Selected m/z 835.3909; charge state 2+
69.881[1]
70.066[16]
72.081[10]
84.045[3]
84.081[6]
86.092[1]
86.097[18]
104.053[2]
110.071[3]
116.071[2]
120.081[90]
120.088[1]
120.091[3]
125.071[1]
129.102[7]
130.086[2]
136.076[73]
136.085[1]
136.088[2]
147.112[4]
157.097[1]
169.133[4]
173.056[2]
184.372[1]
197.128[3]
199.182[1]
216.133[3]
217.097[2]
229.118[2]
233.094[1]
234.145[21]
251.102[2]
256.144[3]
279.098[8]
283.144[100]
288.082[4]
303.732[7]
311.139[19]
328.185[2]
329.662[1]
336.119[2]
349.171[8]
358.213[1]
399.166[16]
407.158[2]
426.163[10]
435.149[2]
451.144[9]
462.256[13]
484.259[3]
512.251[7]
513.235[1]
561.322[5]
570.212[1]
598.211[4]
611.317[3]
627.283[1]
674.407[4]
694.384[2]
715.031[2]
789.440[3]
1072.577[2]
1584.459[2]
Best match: FYDGDPWDLVLDSK (99%)
Chemical formula: C78H108N16O25
Matched intensity: 88%
Backbone bonds with an ion: 10 of 13
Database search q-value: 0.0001
Measured neutral mass: 1668.767 Da
Order taken from the database: F1-Y2, G4-D5, P6-W7
Fragment matches: imm. P (70.066); imm. V (72.081); imm. K-NH3 (84.081); imm. L/I (86.097); imm. F (120.081); y1-H2O (129.102); y1-NH3 (130.086); imm. Y (136.076); y1 (147.112); int DG (173.056); y2-H2O (216.133); int DL (229.118); y2 (234.145); int YD-CO (251.102); int YD (279.098); a2 (283.144); int DGD (288.082); b2 (311.139); int DLV (328.185); int YDG (336.119); y3 (349.171); int DPW (399.166); b3 (426.163); int YDGD (451.144); y4 (462.256); int PWDL (512.251); y5 (561.322); b5 (598.211); int PWDLV (611.317); y6 (674.407); y7 (789.440); y9 (1072.577)

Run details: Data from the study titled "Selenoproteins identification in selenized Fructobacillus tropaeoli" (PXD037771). The biological source of the sample is Fructobacillus tropaeoli. The sample: strain: CRL 2034; material: cell-free extract; medium: MRSf; time: 24 h growth; extract: size-exclusion chromatography selenium peak fraction, trypsin digest. The protease here was trypsin. Instrument: Q Exactive HF; fragmentation: HCD.